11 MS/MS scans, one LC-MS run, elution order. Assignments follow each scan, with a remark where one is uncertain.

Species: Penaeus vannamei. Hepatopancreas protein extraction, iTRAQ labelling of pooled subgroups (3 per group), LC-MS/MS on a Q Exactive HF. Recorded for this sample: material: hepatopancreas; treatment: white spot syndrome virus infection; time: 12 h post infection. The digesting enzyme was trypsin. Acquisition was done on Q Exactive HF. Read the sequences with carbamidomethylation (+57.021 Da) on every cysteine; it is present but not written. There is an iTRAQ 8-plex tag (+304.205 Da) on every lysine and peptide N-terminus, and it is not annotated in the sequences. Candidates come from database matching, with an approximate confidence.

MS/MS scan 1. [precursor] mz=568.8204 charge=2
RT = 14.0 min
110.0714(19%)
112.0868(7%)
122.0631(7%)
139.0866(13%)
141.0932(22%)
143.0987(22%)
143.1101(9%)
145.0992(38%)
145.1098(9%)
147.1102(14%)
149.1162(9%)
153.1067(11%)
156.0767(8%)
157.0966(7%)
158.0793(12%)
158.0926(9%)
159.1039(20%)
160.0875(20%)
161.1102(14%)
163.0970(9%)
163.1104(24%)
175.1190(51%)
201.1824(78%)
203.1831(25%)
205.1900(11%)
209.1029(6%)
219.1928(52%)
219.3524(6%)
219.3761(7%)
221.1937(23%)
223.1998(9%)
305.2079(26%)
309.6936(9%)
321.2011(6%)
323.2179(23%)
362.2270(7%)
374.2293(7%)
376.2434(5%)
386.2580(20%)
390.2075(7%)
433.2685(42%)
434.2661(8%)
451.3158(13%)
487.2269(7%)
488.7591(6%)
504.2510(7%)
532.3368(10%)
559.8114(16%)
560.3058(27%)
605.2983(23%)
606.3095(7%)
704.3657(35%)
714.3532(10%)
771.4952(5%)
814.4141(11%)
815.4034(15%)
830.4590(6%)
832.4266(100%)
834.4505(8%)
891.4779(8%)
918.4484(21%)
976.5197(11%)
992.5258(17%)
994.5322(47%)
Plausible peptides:
1) QVTNSGAR (very strong)
Share of listed intensity explained: 22%
Protein match: Ligatin (C7M84_025542, A0A3R7QX09)
Organism: Penaeus vannamei
Neutral mass: 1135.626 Da
Fragment annotation:
112.09	Imm-R-NH3
158.09	y1-NH3
175.12	y1
390.21	y4
433.27	b1
487.23	y5-NH3
504.25	y5
532.34	b2
559.81	precursor-H2O 2+
560.31	precursor-NH3 2+
605.30	y6
704.37	y7
834.45	b5
891.48	b6

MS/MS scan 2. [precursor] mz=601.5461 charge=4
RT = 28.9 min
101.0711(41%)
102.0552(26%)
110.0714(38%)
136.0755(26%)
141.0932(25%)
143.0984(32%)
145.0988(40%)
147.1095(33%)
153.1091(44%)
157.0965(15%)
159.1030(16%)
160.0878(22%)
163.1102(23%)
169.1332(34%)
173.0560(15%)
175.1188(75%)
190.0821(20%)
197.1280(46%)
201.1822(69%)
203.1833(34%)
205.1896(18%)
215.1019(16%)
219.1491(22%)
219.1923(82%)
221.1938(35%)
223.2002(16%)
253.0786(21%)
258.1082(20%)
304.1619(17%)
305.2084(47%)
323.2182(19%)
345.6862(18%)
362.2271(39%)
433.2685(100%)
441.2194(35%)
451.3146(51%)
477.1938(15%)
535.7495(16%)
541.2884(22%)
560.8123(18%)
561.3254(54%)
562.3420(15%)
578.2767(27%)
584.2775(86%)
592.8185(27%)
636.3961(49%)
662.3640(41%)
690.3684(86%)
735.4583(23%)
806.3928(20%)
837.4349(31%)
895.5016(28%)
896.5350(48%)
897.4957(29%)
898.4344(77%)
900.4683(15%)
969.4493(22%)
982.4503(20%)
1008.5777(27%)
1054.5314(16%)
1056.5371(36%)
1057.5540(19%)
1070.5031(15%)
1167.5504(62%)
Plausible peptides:
1) QQEFVDGQPTYDLHHER (very strong)
Share of listed intensity explained: 36%
Protein match: EGF-like domain-containing protein (C7M84_016832, A0A3R7QEV9)
Organism: Penaeus vannamei
Neutral mass: 2402.155 Da
Fragment annotation:
101.07	Imm-Q
102.06	Imm-E
110.07	Imm-H
136.08	Imm-Y
175.12	y1
304.16	y2
433.27	b1
441.22	y3
477.19	int. PTYD
535.75	y8 2+
561.33	b2
578.28	y4
584.28	y9 2+
690.37	b3
806.39	y6
837.43	b4
969.45	y7
1070.50	y8
1167.55	y9

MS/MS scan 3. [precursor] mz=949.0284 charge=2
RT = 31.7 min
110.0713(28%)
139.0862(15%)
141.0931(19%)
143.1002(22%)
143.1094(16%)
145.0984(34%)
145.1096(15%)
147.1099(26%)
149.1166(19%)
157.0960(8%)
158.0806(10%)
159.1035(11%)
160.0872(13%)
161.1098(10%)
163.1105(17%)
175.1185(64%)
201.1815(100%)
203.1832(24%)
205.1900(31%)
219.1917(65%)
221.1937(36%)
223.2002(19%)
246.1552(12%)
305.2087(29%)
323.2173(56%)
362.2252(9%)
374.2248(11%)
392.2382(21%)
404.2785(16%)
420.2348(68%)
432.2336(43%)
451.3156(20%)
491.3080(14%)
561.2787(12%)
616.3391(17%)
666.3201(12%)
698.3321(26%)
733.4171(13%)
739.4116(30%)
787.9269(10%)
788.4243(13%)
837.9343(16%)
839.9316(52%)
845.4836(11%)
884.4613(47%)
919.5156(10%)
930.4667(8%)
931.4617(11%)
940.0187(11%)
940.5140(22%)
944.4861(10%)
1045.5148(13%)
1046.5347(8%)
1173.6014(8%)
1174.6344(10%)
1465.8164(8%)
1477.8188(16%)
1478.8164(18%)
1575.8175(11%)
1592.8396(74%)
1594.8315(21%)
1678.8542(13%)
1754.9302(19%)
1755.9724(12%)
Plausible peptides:
1) DKTFVHEWAR (very strong)
Share of listed intensity explained: 30%
Protein match: VWFA domain-containing protein (C7M84_015309, A0A423SR00)
Organism: Penaeus vannamei
Neutral mass: 1896.042 Da
Fragment annotation:
110.07	Imm-H
175.12	y1
246.16	y2
305.21	cleaved tag
392.24	a1
420.23	b1
432.23	y3
561.28	y4
698.33	y5
733.42	b7 2+
739.41	y9 2+
940.02	precursor-H2O 2+
940.51	precursor-NH3 2+
944.49	y7
1045.51	y8
1465.82	b7
1477.82	y9
1478.82	y9 isotope

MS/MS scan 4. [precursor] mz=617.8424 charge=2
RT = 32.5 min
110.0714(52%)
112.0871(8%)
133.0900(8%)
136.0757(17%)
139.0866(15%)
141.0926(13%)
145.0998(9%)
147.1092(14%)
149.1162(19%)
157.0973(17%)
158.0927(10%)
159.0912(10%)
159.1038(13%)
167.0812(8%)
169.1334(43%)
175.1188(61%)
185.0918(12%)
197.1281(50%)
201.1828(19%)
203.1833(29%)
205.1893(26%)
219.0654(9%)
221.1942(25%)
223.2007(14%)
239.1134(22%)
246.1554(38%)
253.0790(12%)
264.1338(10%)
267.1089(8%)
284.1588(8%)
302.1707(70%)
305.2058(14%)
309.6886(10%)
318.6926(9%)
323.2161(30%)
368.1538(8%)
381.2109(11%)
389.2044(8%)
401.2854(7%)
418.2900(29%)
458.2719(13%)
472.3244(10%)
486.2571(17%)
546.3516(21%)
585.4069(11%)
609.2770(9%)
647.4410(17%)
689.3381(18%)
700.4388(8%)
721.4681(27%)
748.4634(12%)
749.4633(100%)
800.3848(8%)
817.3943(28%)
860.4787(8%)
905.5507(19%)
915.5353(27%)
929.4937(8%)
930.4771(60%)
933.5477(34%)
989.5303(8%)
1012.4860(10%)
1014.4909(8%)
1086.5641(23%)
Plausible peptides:
1) LQWQEAR (very strong)
Share of listed intensity explained: 18%
Neutral mass: 1233.670 Da
Fragment annotation:
112.09	Imm-R-NH3
158.09	y1-NH3
159.09	Imm-W
175.12	y1
246.16	y2
418.29	b1
546.35	b2
689.34	y5
817.39	y6
860.48	b4
989.53	b5

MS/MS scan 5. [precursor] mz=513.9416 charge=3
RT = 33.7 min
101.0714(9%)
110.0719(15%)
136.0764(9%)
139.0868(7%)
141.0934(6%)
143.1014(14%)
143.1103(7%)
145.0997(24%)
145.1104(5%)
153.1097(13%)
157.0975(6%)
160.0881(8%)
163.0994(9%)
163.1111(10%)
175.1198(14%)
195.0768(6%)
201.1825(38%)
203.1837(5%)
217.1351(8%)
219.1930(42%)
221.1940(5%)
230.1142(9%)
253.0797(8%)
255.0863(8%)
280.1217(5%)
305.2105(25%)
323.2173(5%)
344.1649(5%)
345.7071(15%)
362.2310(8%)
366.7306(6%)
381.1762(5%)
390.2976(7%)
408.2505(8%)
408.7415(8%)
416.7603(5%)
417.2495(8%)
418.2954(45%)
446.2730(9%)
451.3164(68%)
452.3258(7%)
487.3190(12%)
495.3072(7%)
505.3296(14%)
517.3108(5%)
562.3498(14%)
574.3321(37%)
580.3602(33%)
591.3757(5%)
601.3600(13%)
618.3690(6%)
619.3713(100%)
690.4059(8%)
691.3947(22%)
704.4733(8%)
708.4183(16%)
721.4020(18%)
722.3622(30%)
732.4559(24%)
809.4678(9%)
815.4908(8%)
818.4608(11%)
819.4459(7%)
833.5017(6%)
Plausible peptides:
1) GTGSDPFGAGTIR (strong)
Share of listed intensity explained: 14%
Protein match: Xylose isomerase (C7M84_007987, A0A3R7PJ76)
Organism: Penaeus vannamei
Neutral mass: 1538.803 Da
Fragment annotation:
175.12	y1
362.23	b1
446.27	y4
517.31	y5
574.33	y6
721.40	y7
722.36	b5
818.46	y8

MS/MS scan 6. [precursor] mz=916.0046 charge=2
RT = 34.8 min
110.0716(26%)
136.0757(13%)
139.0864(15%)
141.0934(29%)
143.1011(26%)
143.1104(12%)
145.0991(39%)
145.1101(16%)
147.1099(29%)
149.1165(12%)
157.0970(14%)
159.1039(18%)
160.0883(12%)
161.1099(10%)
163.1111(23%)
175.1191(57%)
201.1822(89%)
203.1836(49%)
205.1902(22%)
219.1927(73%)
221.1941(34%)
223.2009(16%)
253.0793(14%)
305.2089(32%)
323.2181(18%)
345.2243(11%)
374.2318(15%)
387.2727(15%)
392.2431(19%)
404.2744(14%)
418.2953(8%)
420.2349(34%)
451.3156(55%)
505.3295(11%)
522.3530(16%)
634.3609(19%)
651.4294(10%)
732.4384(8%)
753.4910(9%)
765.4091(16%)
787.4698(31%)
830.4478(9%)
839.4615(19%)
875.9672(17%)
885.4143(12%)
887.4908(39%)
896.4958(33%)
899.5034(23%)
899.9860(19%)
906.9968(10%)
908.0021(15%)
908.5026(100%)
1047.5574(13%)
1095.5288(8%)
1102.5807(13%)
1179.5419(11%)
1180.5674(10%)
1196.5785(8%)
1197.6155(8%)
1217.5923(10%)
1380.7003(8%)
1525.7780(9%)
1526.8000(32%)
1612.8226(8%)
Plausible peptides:
1) SLEMSENTLAK (strong)
Share of listed intensity explained: 15%
Protein match: Putative golgin subfamily A member 4-like (C7M84_011278, A0A3R7SQ41)
Organism: Penaeus vannamei
Neutral mass: 1829.995 Da
Fragment annotation:
305.21	cleaved tag
392.24	b1
451.32	y1
505.33	b2
522.35	y2
634.36	b3
765.41	b4
907.00	precursor-H2O 2+
1095.53	b7
1179.54	b8-NH3
1196.58	b8
1380.70	b10

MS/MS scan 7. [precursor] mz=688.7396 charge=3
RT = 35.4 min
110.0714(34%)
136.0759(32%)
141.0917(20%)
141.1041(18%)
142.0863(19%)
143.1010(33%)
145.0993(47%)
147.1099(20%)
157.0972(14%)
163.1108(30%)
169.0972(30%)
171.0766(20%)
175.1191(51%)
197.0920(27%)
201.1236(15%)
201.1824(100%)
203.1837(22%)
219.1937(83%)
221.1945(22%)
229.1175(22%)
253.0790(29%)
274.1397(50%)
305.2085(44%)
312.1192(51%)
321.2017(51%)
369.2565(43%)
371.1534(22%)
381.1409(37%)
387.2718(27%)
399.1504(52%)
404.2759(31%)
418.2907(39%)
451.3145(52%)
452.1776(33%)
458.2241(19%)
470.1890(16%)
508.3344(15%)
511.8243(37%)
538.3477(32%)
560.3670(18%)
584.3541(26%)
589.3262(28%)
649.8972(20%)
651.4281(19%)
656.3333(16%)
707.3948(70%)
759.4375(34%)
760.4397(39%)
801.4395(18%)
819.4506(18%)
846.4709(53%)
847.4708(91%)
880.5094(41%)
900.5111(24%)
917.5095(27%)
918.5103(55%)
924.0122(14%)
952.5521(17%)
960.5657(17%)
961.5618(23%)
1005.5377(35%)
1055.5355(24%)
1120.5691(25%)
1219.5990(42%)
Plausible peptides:
1) KVGEFEDLSK (strong)
Share of listed intensity explained: 14%
Protein match: CAP-Gly domain-containing protein (C7M84_013126, A0A3R7PEQ3)
Organism: Penaeus vannamei
Neutral mass: 2063.197 Da
Fragment annotation:
305.21	cleaved tag
369.26	b1 2+
451.31	y1
511.82	b4 2+
538.35	y2
651.43	y3
707.39	b7 2+

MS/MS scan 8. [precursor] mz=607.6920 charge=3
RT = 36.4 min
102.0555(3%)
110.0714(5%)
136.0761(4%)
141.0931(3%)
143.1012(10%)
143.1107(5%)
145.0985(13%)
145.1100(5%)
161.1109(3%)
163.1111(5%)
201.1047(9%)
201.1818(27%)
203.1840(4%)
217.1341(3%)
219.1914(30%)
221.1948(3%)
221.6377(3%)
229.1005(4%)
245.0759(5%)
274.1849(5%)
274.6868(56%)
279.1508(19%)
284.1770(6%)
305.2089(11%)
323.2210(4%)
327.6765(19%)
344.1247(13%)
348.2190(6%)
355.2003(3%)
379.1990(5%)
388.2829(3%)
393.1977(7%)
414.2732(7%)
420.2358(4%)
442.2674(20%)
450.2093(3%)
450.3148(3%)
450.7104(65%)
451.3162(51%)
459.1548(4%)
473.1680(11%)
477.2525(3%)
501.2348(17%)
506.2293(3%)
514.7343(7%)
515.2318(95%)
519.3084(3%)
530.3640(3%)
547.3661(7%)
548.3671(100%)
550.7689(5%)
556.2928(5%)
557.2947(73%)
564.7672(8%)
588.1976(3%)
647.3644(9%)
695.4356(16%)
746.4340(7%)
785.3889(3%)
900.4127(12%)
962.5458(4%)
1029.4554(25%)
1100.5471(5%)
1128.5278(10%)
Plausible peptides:
1) DVQVIPEGVEK (moderate)
Neutral mass: 1820.054 Da
Fragment annotation:
102.06	Imm-E
420.24	b1
451.32	y1
519.31	b2
647.36	b3
746.43	b4
962.55	y6
Probable co-eluting peptide: HDPMDEVFPK (3+), giving y2 548.37, b2 557.29, y3 695.44, b4 785.39, b5 900.41, b6 1029.46, b7 1128.53

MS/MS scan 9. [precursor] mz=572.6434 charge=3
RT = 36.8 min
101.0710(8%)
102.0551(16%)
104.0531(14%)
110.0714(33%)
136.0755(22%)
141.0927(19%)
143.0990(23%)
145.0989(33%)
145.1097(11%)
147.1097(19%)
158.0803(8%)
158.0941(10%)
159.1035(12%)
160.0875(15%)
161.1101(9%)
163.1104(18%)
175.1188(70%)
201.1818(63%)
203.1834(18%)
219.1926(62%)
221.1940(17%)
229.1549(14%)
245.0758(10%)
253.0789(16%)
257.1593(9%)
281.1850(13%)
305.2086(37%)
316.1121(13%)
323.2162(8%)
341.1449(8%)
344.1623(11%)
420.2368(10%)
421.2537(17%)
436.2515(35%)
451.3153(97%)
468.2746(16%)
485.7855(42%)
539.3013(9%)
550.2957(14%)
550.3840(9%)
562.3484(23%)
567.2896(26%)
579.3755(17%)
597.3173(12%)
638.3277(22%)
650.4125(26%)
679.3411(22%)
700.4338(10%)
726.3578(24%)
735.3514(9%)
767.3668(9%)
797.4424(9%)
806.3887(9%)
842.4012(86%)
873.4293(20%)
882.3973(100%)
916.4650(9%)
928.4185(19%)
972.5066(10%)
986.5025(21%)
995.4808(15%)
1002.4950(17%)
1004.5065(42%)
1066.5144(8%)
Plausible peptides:
1) MMAEDLAAQK (very strong)
Share of listed intensity explained: 33%
Protein match: Pyridoxal-dependent decarboxylase domain-containing protein 1 (C7M84_002438, A0A423TQV1)
Organism: Penaeus vannamei
Neutral mass: 1714.908 Da
Fragment annotation:
101.07	Imm-Q
102.06	Imm-E
104.05	Imm-M
305.21	cleaved tag
316.11	int. AED
436.25	b1
451.32	y1
539.30	a2
562.35	y2-NH3
567.29	b2
579.38	y2
638.33	b3
650.41	y3
767.37	b4
882.40	b5
995.48	b6
1066.51	b7

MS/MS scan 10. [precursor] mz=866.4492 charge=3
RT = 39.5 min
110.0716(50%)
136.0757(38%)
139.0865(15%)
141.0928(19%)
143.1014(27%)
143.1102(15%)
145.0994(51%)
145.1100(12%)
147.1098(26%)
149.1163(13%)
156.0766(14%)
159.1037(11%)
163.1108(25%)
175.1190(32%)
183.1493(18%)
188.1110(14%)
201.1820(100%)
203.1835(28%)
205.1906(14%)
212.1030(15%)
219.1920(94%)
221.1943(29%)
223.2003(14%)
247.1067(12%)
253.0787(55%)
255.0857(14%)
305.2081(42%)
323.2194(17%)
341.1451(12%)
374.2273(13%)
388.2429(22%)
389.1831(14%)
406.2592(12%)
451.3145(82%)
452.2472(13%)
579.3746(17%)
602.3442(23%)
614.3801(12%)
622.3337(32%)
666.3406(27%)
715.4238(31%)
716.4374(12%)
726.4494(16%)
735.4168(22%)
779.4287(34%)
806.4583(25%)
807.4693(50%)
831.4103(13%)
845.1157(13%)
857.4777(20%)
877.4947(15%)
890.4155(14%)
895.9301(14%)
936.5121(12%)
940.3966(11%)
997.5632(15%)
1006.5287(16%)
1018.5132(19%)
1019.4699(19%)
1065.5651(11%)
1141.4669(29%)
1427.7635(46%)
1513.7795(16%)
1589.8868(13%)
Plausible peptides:
1) M[+15.9949]VDIPYQIDHEEPMGAK (very strong)
Share of listed intensity explained: 28%
Protein match: Failed axon connections-like (C7M84_007203, A0A423TD11)
Organism: Penaeus vannamei
Neutral mass: 2596.326 Da
Fragment annotation:
110.07	Imm-H
136.08	Imm-Y
389.18	int. PYQ
451.31	y1
452.25	b1
579.37	y3
602.34	b3-CH4SO
666.34	b3
715.42	b4-CH4SO
779.43	b4
807.47	y5
831.41	b11 2+
845.12	precursor-CH4SO 3+
895.93	b12 2+
936.51	y6
1065.57	y7

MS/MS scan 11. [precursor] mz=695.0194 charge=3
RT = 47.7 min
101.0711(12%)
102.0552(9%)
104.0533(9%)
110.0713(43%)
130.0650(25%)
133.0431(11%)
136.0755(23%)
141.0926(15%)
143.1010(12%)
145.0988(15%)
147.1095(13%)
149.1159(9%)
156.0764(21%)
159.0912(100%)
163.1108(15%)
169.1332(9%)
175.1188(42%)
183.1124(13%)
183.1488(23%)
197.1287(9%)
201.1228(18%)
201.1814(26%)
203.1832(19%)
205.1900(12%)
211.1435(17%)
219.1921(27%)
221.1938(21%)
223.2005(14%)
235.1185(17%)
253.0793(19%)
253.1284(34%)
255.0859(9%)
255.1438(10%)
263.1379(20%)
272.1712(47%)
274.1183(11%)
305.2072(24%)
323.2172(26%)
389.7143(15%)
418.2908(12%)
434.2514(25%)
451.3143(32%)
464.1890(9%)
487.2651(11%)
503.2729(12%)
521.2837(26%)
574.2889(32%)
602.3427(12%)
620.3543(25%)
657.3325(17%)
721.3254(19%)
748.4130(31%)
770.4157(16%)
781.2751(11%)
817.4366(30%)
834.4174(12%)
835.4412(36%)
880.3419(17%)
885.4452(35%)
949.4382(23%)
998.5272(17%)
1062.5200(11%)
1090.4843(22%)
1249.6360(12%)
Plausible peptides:
1) ESVQSWLDLM[+15.9949]SSQPR (very strong)
Share of listed intensity explained: 48%
Protein match: BOS complex subunit NCLN (C7M84_007747, A0A423UAK7)
Organism: Penaeus vannamei
Neutral mass: 2082.036 Da
Fragment annotation:
101.07	Imm-Q
102.06	Imm-E
104.05	Imm-M
159.09	Imm-W
175.12	y1
255.14	y2-NH3
272.17	y2
434.25	b1
487.27	y4
503.27	b2-H2O
521.28	b2
574.29	y5
602.34	b3-H2O
620.35	b3
657.33	y6-CH4SO
721.33	y6
748.41	b4
770.42	y7-CH4SO
817.44	b5-H2O
834.42	y7
835.44	b5
885.45	y8-CH4SO
949.44	y8
998.53	y9-CH4SO
1062.52	y9
1249.64	b8